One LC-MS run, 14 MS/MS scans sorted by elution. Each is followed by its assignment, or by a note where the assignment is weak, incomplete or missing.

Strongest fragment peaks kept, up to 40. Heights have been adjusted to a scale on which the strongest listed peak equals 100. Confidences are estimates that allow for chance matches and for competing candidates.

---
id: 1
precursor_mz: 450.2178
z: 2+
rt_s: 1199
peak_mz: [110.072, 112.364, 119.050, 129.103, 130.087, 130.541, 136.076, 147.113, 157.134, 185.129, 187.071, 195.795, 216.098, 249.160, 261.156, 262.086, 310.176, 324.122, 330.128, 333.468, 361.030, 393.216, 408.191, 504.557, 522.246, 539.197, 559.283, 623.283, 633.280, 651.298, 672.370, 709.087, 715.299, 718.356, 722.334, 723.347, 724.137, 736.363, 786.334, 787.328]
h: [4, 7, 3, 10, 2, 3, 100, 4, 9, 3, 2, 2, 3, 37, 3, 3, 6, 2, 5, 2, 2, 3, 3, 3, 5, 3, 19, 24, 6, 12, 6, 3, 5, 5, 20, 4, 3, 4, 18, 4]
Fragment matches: 129.103 (y1-H2O+); 130.087 (y1-NH3+); 136.076 (Y immonium); 147.113 (y1+); 216.098 (internal TN); 249.160 (a2+); 261.156 (y2+); 262.086 (internal NM[Oxidation]); 408.191 (y3+); 559.283 (y5-CH4SO+); 623.283 (y5+); 672.370 (y6-CH4SO+); 718.356 (y6-H2O+); 736.363 (y6+)
Plausible peptides:
1) YLTNM[Oxidation]NK 80%

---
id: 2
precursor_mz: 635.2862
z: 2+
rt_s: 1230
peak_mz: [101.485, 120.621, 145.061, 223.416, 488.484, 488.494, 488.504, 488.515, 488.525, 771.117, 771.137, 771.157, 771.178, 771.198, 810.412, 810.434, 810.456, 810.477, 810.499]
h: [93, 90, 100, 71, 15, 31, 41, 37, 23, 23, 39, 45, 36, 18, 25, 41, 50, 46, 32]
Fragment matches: none made
Plausible peptides: no confident match

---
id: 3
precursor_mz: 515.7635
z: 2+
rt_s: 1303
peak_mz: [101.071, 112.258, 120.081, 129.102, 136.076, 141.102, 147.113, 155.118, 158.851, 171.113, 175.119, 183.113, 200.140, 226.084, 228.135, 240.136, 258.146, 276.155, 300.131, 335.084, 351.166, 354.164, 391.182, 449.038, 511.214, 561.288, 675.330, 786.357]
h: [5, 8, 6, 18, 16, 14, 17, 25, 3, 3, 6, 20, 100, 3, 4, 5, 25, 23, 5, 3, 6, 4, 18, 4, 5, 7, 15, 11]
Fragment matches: 101.071 (Q immonium); 129.102 (y1-H2O+); 147.113 (y1+); 171.113 (internal GI); 200.140 (a2+); 228.135 (b2+); 258.146 (y2-H2O+); 276.155 (y2+); 300.131 (internal QNG); 391.182 (y3+); 561.288 (y5+); 675.330 (y6+); 786.357 (y7-NH3+)
Plausible peptides:
1) NIQNGIDEK 95%
Mods: none
Formula: C42H71N13O17
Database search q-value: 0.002

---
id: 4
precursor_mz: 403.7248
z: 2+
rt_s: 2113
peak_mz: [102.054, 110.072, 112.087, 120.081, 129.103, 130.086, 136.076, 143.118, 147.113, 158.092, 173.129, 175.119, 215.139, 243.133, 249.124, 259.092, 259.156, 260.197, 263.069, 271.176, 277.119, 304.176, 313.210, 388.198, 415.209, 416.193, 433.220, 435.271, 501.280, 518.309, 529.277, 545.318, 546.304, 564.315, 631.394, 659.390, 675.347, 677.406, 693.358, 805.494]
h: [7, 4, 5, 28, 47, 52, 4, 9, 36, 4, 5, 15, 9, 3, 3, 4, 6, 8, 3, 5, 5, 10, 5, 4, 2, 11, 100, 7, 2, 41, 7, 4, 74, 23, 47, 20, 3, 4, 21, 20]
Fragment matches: none made
Plausible peptides: unassigned

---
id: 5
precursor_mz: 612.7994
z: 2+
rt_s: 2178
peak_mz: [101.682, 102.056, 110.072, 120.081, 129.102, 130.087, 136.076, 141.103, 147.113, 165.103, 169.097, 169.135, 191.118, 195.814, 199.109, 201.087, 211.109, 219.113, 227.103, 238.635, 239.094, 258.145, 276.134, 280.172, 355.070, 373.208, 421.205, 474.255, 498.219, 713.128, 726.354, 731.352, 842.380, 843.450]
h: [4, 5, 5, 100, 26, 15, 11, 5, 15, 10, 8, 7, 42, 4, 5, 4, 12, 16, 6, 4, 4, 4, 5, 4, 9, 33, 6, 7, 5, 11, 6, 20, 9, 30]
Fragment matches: 102.056 (E immonium); 120.081 (F immonium); 129.102 (y1-H2O+); 130.087 (y1-NH3+); 147.113 (y1+); 191.118 (a2+); 199.109 (internal TP); 219.113 (b2+); 227.103 (internal PE); 258.145 (y2-H2O+); 276.134 (internal FQ); 373.208 (y3+); 421.205 (y8-H2O++); 474.255 (y4+); 731.352 (y7+)
Plausible peptides:
1) AFFQAADTPEK 90%
Mods: none
Formula: C56H81N13O18
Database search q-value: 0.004

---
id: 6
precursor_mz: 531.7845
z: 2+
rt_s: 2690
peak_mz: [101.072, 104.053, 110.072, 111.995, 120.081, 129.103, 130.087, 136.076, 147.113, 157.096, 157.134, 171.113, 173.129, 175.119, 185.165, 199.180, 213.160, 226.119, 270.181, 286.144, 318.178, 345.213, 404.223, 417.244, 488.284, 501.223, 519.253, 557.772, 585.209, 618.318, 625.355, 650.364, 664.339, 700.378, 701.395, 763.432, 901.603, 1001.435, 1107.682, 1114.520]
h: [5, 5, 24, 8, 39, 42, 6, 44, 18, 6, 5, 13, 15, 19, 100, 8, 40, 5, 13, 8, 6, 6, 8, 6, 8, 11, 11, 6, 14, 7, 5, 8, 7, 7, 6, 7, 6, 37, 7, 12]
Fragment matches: none made
Plausible peptides: no reliable match

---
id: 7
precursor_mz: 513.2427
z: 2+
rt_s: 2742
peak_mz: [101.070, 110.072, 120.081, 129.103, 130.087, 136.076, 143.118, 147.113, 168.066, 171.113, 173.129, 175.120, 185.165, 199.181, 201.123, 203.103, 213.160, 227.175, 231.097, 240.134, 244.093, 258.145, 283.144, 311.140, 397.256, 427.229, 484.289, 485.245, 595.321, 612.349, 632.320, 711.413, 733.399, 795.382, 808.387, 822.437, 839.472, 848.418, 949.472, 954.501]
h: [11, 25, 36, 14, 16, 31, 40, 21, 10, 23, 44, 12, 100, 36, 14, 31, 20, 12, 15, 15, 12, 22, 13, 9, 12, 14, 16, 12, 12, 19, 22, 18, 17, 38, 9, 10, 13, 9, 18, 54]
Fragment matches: 120.081 (F immonium); 136.076 (Y immonium); 175.120 (y1+); 203.103 (a2+); 231.097 (b2+); 632.320 (y4+); 795.382 (y5+)
Plausible peptides:
1) TEYFYFR 85%
Mods: none
Formula: C51H64N10O13
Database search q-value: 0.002
Probable co-eluting peptide: LVGLSIDQVQSHLK [z=3] - 147.113 (y1+); 213.160 (b2+); 397.256 (y3+); 484.289 (y4+); 612.349 (y5+); 711.413 (y6+); 839.472 (y7+); 954.501 (y8+)

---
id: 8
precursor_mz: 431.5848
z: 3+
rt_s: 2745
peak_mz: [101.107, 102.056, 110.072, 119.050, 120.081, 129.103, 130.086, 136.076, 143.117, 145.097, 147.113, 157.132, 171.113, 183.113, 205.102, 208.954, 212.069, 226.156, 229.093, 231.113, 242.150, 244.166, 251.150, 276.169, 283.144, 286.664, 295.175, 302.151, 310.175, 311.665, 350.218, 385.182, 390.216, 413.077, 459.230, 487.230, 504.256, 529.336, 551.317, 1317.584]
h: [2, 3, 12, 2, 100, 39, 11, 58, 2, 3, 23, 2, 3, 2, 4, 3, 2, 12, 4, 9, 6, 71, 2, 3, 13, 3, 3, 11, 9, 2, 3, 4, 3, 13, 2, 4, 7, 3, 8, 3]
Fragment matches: 101.107 (K immonium); 120.081 (F immonium); 129.103 (y1-H2O+); 130.086 (y1-NH3+); 147.113 (y1+); 226.156 (y2-H2O+); 229.093 (internal NN); 244.166 (y2+); 276.169 (b2+); 390.216 (b3+); 487.230 (b4-NH3+); 504.256 (b4+); 529.336 (y5+)
Plausible peptides:
1) FKNNIFTAIPK 95%
Mods: none
Formula: C62H97N15O15
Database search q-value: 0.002

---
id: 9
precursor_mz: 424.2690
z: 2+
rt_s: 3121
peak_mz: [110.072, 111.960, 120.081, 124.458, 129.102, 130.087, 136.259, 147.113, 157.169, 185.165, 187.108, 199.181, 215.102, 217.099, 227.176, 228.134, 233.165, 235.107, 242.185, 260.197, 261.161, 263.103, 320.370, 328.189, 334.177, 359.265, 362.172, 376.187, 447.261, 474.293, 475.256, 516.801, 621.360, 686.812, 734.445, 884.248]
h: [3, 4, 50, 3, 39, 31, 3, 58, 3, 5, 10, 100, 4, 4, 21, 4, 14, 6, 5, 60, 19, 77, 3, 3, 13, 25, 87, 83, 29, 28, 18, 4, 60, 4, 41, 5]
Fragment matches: 120.081 (F immonium); 129.102 (y1-H2O+); 130.087 (y1-NH3+); 147.113 (y1+); 187.108 (internal DV-CO); 199.181 (a2+); 215.102 (internal DV); 227.176 (b2+); 233.165 (internal LF-CO); 235.107 (internal FD-CO); 242.185 (y2-H2O+); 260.197 (y2+); 261.161 (internal LF); 263.103 (internal FD); 328.189 (internal DVI); 359.265 (y3+); 362.172 (internal FDV); 376.187 (internal LFD); 474.293 (y4+); 475.256 (internal LFDV); 621.360 (y5+); 734.445 (y6+)
Plausible peptides:
1) ILFDVIK 80%
2) LLFDVLK 15%

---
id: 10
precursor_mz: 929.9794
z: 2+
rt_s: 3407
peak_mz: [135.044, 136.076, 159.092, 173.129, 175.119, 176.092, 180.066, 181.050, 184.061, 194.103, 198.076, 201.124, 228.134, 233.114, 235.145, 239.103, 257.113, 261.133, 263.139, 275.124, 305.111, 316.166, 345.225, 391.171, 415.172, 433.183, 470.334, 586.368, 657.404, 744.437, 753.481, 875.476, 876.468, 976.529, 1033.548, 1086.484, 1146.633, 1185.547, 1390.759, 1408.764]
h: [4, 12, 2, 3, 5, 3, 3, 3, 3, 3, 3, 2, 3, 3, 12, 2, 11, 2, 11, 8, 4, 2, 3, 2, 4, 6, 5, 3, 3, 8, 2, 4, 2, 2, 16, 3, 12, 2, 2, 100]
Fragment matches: none made
Plausible peptides: no reliable match

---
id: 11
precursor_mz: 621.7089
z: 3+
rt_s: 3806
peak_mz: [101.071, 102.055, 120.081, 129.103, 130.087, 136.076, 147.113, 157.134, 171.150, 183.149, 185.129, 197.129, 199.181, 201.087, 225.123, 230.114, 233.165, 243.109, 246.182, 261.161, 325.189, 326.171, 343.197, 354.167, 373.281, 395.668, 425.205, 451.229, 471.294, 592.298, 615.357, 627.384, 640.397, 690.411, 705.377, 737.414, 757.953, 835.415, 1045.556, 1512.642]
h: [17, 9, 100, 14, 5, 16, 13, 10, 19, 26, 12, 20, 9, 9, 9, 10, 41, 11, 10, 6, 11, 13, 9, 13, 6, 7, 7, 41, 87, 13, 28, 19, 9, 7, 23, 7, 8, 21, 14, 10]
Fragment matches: none made
Plausible peptides: none found

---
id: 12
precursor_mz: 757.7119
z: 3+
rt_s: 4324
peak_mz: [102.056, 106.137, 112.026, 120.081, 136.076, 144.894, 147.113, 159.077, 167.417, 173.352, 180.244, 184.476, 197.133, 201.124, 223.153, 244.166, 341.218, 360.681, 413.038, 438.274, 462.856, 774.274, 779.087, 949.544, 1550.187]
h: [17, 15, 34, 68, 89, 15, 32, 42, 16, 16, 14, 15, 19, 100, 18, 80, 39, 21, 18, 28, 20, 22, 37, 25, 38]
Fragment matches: 102.056 (E immonium); 120.081 (F immonium); 147.113 (y1+); 159.077 (b2+); 244.166 (y2+); 341.218 (y3+); 438.274 (y4+)
Plausible peptides:
1) TGENIDALFESIVHC[Carbamidomethyl]FPPPK 85%
Mods: carbamidomethylation on C15
Formula: C103H155N25O31S
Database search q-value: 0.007

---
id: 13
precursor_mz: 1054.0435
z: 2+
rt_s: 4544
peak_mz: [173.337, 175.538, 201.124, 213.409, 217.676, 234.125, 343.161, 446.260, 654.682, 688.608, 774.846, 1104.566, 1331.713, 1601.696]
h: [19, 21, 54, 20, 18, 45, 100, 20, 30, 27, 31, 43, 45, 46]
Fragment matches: 201.124 (a2+); 343.161 (b3+); 446.260 (y4+); 1104.566 (b10+)
Plausible peptides:
1) DINFMGVIITNENVTLADK 60%

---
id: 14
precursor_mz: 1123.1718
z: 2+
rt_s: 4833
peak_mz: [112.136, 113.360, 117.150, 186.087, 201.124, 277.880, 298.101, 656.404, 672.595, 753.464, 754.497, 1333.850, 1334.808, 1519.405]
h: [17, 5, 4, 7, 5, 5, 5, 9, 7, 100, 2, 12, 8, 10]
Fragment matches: 186.087 (internal AN); 201.124 (b2+); 656.404 (y5+); 753.464 (y6+); 1333.850 (y12+)
Plausible peptides:
1) TVANVSQVIPALSVIPPIWLK 60%

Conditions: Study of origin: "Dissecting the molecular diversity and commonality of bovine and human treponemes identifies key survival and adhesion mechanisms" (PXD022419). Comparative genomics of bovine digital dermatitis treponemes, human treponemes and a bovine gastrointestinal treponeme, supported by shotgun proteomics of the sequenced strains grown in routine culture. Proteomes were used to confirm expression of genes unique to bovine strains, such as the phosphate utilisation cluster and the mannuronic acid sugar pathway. Sample conditions: organism: Treponema pedis; material: cell pellet. Digested with trypsin. Measured on Q Exactive.